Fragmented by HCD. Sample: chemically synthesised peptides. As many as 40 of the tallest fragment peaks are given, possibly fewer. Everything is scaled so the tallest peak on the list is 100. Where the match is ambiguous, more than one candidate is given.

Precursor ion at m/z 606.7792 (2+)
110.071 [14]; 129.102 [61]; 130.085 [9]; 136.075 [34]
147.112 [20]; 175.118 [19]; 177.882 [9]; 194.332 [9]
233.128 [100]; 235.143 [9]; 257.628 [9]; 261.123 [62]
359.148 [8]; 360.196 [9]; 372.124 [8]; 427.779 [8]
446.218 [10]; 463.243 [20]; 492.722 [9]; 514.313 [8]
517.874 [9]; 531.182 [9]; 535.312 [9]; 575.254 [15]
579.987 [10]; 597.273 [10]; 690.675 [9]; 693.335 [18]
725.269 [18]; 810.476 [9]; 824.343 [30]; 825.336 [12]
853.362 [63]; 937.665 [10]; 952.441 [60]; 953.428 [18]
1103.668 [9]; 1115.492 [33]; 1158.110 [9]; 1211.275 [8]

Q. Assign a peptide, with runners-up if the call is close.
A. {"PYVC[+57.0215]TEC[+57.0215]RK": 0.99}

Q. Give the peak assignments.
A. 129.102 (y1-H2O), 130.085 (y1-NH3), 136.075 (imm. Y), 147.112 (y1), 233.128 (a2), 261.123 (b2), 360.196 (b3), 446.218 (y3-NH3), 463.243 (y3), 575.254 (y4-NH3), 693.335 (y5), 853.362 (y6), 952.441 (y7), 1115.492 (y8)

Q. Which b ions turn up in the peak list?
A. b2 and b3.

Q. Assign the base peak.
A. The ion observed at m/z 233.128 is a2. It represents the first 2 residues (PY), charge 1+, minus CO.

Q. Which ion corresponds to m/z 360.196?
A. The peak at m/z 360.196 is assigned to b3, which represents the first 3 residues (PYV), charge 1+.